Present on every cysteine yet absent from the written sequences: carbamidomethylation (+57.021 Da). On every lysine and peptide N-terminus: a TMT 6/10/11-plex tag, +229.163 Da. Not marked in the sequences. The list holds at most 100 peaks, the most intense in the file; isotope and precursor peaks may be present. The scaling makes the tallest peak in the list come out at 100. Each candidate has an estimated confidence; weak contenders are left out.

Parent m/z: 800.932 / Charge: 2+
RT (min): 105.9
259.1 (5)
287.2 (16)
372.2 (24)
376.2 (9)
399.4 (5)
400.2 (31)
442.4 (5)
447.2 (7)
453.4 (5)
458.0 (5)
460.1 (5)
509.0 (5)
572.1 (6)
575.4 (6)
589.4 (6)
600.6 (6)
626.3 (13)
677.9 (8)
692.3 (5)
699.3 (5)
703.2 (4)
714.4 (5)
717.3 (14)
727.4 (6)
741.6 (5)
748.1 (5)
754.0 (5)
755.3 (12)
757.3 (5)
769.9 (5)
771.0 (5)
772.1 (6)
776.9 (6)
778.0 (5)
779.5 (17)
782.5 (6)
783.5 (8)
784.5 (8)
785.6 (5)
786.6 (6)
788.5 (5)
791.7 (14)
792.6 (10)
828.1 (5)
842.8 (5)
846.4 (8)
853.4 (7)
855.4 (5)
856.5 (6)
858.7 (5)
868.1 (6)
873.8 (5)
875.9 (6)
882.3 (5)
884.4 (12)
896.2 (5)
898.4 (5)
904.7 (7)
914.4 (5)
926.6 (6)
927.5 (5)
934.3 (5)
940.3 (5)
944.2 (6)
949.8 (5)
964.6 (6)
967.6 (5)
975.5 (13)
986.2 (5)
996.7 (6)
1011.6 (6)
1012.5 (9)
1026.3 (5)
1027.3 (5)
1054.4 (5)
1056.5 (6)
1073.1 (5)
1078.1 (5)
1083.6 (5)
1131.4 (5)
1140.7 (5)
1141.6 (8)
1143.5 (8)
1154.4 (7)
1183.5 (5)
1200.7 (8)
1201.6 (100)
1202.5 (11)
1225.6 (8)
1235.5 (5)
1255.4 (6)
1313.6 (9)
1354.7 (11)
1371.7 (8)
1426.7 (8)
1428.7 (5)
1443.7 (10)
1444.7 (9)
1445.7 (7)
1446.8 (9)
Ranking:
  GIPEEEQMGLLR, probability 99%
Elemental formula: C66[13C]4H118N17[15N]O22S | Bond coverage: 10 of 11 | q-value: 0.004 | From protein: Myosin-9 (MYH9, P35579) | Residues whose order the peaks leave open: P3-E4
Annotated peaks: y5 = 589.4 | y6 = 717.3 | y7 = 846.4 | y8 = 975.5 | y10 = 1201.6 | b1 = 287.2 | b2 = 400.2 | b4 = 626.3 | b5 = 755.3 | b6 = 884.4 | b7 = 1012.5 | b8 = 1143.5 | b9 = 1200.7 | b10 = 1313.6 | b11 = 1426.7 | a1 = 259.1 | a2 = 372.2 | a5 = 727.4 | a6 = 856.5 | p-H2O^2 = 791.7 | y10 iso1 = 1202.5

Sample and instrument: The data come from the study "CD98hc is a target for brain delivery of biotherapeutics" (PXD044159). organism=Homo sapiens. The proteins had been digested by trypsin. Which instrument and fragmentation? Orbitrap Fusion and CID. Fragment masses are of low resolution, good to about 0.5 m/z.